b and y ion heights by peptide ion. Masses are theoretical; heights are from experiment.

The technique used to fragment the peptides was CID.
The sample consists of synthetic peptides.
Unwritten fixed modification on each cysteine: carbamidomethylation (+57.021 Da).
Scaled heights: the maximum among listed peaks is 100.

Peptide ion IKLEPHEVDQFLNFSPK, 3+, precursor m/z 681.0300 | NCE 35
239.637: I = 0.1 <y4++>
242.186: I = 4.9 <b2>
244.166: I = 3.0 <y2>
331.198: I = 4.4 <y3>
353.200: I = 1.5 <y6++>
355.270: I = 2.1 <b3>
359.716: I = 1.4 <b6++>
424.237: I = 6.4 <b7++>
426.734: I = 0.7 <y7++>
473.771: I = 5.4 <b8++>
478.266: I = 2.9 <y4>
484.313: I = 6.8 <b4>
531.285: I = 12.6 <b9++>
548.277: I = 0.7 <y9++>
581.366: I = 1.5 <b5>
592.309: I = 10.4 <y5>
595.314: I = 6.5 <b10++>
662.333: I = 2.4 <y11++>
668.848: I = 13.7 <b11++>
705.393: I = 14.1 <y6>
718.425: I = 3.6 <b6>
725.390: I = 9.1 <b12++>
730.862: I = 5.8 <y12++>
779.388: I = 72.2 <y13++>
782.412: I = 3.9 <b13++>
843.910: I = 6.1 <y14++>
847.467: I = 2.9 <b7>
852.461: I = 10.3 <y7>
855.946: I = 3.6 <b14++>
900.452: I = 100.0 <y15++>
946.536: I = 1.6 <b8>
947.989: I = 1.5 <b16++>
964.499: I = 7.7 <y16++>
980.520: I = 9.0 <y8>
1061.563: I = 2.2 <b9>
1095.547: I = 9.7 <y9>
1189.621: I = 0.9 <b10>
1194.615: I = 5.0 <y10>
1323.658: I = 3.0 <y11>
1336.690: I = 0.2 <b11>
1449.774: I = 0.1 <b12>
1460.717: I = 0.2 <y12>
1557.770: I = 0.8 <y13>
1686.812: I = 0.1 <y14>

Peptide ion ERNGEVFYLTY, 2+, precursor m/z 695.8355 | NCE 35
283.129: I = 30.5 <y2>
286.151: I = 1.5 <b2>
343.167: I = 0.3 <b6++>
396.213: I = 9.0 <y3>
400.194: I = 1.7 <b3>
457.215: I = 1.1 <b4>
498.233: I = 5.7 <b8++>
554.775: I = 20.0 <b9++>
559.276: I = 10.9 <y4>
586.258: I = 4.9 <b5>
605.299: I = 100.0 <b10++>
631.314: I = 0.4 <y10++>
685.326: I = 11.2 <b6>
706.345: I = 3.5 <y5>
805.413: I = 2.4 <y6>
832.395: I = 23.2 <b7>
934.456: I = 0.4 <y7>
991.477: I = 0.3 <y8>
995.458: I = 26.4 <b8>
1105.520: I = 1.3 <y9>
1108.542: I = 50.4 <b9>
1209.590: I = 5.4 <b10>
1261.621: I = 0.1 <y10>

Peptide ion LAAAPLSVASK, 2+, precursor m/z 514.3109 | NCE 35
147.113: I = 0.1 <y1>
185.128: I = 19.0 <b2>
234.145: I = 0.8 <y2>
256.166: I = 21.3 <b3>
305.182: I = 1.5 <y3>
327.203: I = 30.3 <b4>
351.213: I = 9.9 <y7++>
386.732: I = 1.2 <y8++>
404.250: I = 1.1 <y4>
422.250: I = 2.9 <y9++>
424.255: I = 0.8 <b5>
457.769: I = 1.6 <y10++>
491.282: I = 2.0 <y5>
537.340: I = 1.3 <b6>
604.366: I = 1.2 <y6>
624.372: I = 0.9 <b7>
701.419: I = 100.0 <y7>
723.440: I = 0.9 <b8>
772.456: I = 15.7 <y8>
794.477: I = 0.8 <b9>
843.493: I = 60.9 <y9>
881.509: I = 0.6 <b10>
914.531: I = 4.4 <y10>

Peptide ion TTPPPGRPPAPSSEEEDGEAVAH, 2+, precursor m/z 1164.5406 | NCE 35
397.208: I = 2.6 <b4>
397.219: I = 2.6 <y4>
583.283: I = 11.2 <y6>
622.325: I = 1.2 <b13++>
698.310: I = 0.6 <y7>
707.383: I = 4.0 <b7>
827.353: I = 3.8 <y8>
873.402: I = 1.0 <b17++>
956.396: I = 0.9 <y9>
966.435: I = 4.5 <b19++>
966.440: I = 4.5 <y19++>
972.526: I = 4.6 <b10>
1014.966: I = 0.5 <y20++>
1051.487: I = 2.6 <b21++>
1063.493: I = 100.0 <y21++>
1087.006: I = 10.1 <b22++>
1156.611: I = 3.5 <b12>
1356.555: I = 4.3 <y13>
1372.686: I = 1.5 <b14>
1501.728: I = 0.8 <b15>
1524.645: I = 1.3 <y15>
1621.698: I = 5.0 <y16>
1630.771: I = 1.0 <b16>
1745.798: I = 12.5 <b17>
1802.819: I = 0.4 <b18>
1931.862: I = 4.7 <b19>
1931.873: I = 4.7 <y19>

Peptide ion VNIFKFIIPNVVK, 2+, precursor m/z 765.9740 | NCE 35
214.119: I = 1.1 <b2>
246.181: I = 2.6 <y2>
327.203: I = 14.1 <b3>
335.218: I = 0.1 <y6++>
345.250: I = 2.0 <y3>
375.221: I = 4.3 <b6++>
459.293: I = 1.9 <y4>
465.295: I = 0.2 <y8++>
474.271: I = 9.0 <b4>
488.305: I = 0.9 <b8++>
529.342: I = 5.3 <y9++>
556.345: I = 67.2 <y5>
593.853: I = 2.6 <b10++>
602.366: I = 10.4 <b5>
602.876: I = 10.4 <y10++>
643.387: I = 7.6 <b11++>
659.418: I = 14.1 <y11++>
669.429: I = 33.5 <y6>
692.921: I = 1.4 <b12++>
716.440: I = 10.0 <y12++>
749.434: I = 16.4 <b6>
782.513: I = 34.5 <y7>
862.519: I = 24.7 <b7>
929.582: I = 100.0 <y8>
975.603: I = 54.7 <b8>
1057.677: I = 36.9 <y9>
1072.655: I = 2.2 <b9>
1186.698: I = 4.7 <b10>
1204.745: I = 23.9 <y10>
1285.767: I = 9.4 <b11>
1317.829: I = 3.2 <y11>
1384.835: I = 7.8 <b12>
1431.872: I = 0.1 <y12>